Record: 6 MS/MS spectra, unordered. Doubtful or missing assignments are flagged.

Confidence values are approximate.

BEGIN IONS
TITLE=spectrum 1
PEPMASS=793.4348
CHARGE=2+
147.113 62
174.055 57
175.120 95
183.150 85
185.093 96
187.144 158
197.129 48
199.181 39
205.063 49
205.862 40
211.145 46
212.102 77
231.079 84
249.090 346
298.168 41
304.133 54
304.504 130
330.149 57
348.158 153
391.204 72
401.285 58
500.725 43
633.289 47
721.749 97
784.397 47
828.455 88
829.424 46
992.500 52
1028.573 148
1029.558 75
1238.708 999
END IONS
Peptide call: M(+15.99)TVPISITNPDLLR
Conf.: 90%
Fragment matches: 175.120 y1; 183.150 internal PI-CO; 185.093 b2-CH4SO; 197.129 internal VP; 211.145 internal PI; 212.102 internal NP; 231.079 b2-H2O; 249.090 b2; 330.149 b3-H2O; 348.158 b3; 401.285 y3; 828.455 y7; 1028.573 y9; 1238.708 y11

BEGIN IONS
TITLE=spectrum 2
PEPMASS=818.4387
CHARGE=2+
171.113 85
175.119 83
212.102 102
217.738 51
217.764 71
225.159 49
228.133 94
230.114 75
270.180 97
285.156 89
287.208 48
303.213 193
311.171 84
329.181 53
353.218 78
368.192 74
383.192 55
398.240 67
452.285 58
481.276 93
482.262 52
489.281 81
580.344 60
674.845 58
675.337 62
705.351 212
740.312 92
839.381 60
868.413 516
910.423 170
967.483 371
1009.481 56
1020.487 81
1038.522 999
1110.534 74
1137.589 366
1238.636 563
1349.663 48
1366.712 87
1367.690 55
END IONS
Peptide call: not identified

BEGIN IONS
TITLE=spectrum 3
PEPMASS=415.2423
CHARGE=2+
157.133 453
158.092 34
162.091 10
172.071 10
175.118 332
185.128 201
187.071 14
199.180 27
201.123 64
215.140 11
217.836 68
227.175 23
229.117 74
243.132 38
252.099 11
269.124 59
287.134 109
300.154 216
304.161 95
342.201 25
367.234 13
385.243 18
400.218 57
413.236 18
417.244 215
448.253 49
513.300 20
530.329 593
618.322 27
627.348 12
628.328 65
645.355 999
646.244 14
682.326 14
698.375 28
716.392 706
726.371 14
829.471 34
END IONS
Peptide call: LADLIER
Conf.: 99%
Fragment matches: 157.133 a2; 158.092 y1-NH3; 175.118 y1; 185.128 b2; 187.071 internal AD; 199.180 internal LI-CO; 201.123 internal DL-CO; 215.140 internal IE-CO; 227.175 internal LI; 229.117 internal DL; 243.132 internal IE; 287.134 y2-NH3; 300.154 b3; 304.161 y2; 342.201 internal DLI; 385.243 a4; 400.218 y3-NH3; 413.236 b4; 417.244 y3; 513.300 y4-NH3; 530.329 y4; 627.348 y5-H2O; 628.328 y5-NH3; 645.355 y5; 698.375 y6-H2O; 716.392 y6; 829.471 p

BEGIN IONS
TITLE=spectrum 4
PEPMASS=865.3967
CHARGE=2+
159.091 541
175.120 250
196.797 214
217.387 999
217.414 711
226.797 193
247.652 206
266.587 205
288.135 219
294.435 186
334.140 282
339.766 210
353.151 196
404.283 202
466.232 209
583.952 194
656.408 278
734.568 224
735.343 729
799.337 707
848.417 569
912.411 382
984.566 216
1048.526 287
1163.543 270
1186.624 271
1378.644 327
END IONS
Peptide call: WTSQDSLLGM(+15.99)EFSGR
Conf.: 90%
Fragment matches: 159.091 imm W; 175.120 y1; 288.135 b2; 466.232 y4; 735.343 y7-CH4SO; 799.337 y7; 848.417 y8-CH4SO; 912.411 y8

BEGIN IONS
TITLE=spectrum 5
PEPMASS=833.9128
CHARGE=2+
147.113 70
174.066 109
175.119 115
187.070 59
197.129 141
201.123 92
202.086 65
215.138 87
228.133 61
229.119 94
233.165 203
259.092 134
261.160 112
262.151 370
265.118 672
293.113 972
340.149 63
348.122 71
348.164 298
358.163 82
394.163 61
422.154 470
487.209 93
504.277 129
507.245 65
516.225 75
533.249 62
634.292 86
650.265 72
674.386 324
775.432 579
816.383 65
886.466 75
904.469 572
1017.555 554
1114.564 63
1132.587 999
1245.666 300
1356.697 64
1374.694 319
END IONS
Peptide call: YEEIDLETGILESR
Conf.: 99%
Fragment matches: 175.119 y1; 201.123 internal ID-CO; 229.119 internal ID; 259.092 internal EE; 262.151 y2; 265.118 a2; 293.113 b2; 340.149 internal EID-H2O; 358.163 internal EID; 394.163 a3; 422.154 b3; 504.277 y4; 650.265 b5; 674.386 y6; 775.432 y7; 886.466 y8-H2O; 904.469 y8; 1017.555 y9; 1114.564 y10-H2O; 1132.587 y10; 1245.666 y11; 1356.697 y12-H2O

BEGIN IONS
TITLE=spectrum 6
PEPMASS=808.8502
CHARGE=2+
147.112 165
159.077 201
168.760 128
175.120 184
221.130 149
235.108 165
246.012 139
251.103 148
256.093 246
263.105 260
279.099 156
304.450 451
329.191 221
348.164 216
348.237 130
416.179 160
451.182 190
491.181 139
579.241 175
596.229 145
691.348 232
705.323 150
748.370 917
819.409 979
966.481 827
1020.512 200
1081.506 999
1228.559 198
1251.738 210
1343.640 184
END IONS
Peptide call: GTDDFDFAGSFQGPR
Conf.: 99%
Fragment matches: 159.077 b2; 175.120 y1; 235.108 internal SF; 256.093 b3-H2O; 329.191 y3; 691.348 y6; 748.370 y7; 819.409 y8; 966.481 y9; 1081.506 y10; 1228.559 y11

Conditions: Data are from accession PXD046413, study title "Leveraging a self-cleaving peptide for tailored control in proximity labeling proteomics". The sample was taken from Homo sapiens. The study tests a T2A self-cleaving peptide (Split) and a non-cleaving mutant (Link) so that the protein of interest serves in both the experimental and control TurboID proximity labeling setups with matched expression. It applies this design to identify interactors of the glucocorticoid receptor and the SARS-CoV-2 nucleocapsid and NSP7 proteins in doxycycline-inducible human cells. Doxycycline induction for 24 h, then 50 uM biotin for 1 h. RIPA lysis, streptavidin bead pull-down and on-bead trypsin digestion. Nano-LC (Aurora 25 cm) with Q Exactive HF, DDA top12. The proteins were cleaved with trypsin. Which instrument? Q Exactive HF. These are deconvoluted peaks, so an ion of higher charge, the precursor included, can appear at its 1+ m/z.